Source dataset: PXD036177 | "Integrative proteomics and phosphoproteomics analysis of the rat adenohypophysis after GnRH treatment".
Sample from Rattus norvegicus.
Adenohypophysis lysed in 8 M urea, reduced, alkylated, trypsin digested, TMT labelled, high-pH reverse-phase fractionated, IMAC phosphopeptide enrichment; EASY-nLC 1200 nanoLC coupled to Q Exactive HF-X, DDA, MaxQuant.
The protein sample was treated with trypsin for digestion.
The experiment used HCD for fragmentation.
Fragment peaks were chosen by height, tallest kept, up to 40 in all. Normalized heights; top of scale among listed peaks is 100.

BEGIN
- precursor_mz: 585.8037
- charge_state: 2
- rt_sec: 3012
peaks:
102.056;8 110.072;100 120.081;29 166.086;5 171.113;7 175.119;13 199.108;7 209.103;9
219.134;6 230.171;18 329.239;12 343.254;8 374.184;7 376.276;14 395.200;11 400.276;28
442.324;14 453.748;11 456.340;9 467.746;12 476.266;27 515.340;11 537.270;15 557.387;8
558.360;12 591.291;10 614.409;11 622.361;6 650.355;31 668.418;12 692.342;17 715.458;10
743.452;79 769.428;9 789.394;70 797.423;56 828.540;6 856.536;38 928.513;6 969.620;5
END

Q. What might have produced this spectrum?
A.
#1 [TMT6plex]-FC[Carbamidomethyl]LFHAF, probability 90%

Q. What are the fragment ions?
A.
ion	m/z
H immonium	110.072
F immonium	120.081
y(1)+	166.086
whole tag	230.171
y(3)+	374.184
b(5)++	467.746
b(2)+	537.270
a(3)+	622.361
b(3)+	650.355
a(4)+	769.428
b(4)+	797.423

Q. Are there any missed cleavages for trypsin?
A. No site was missed.

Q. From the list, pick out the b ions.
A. b2, b3, b4 and b5.

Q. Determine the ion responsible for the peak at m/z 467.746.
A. m/z 467.746 is b(5)++: the first 5 residues (FCLFH), charge 2+.

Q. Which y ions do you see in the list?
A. y1 and y3.